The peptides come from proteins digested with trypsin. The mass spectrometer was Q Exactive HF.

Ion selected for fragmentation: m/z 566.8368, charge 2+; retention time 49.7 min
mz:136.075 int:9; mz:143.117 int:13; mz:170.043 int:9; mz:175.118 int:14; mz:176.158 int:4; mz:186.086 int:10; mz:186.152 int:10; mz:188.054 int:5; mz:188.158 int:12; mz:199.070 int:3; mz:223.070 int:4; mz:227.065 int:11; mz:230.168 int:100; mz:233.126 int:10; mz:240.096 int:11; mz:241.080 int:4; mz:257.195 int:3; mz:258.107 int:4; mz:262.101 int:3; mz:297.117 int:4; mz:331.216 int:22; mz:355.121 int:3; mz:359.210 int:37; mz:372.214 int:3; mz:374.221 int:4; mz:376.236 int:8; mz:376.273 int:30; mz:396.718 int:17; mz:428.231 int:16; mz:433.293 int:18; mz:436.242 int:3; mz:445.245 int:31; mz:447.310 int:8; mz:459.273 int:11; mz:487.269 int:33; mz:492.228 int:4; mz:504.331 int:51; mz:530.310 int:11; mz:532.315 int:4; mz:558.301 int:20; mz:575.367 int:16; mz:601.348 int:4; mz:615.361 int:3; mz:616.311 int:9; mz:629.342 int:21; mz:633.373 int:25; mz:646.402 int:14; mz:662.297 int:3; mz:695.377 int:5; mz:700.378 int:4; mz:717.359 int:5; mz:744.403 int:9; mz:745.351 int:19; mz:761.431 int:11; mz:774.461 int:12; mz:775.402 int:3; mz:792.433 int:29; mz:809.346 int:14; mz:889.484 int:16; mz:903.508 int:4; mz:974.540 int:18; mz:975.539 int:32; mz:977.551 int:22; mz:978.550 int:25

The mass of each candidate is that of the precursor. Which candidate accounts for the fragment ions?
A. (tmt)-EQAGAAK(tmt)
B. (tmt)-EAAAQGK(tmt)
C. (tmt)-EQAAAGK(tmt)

C fits best.

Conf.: 99%
Peak labels: 230.168: cleaved tag, 331.216: a1, 359.210: b1, 376.273: y1, 433.293: y2, 459.273: a2, 487.269: b2, 504.331: y3, 530.310: a3, 558.301: b3, 575.367: y4, 601.348: a4, 629.342: b4, 646.402: y5, 700.378: b5, 774.461: y6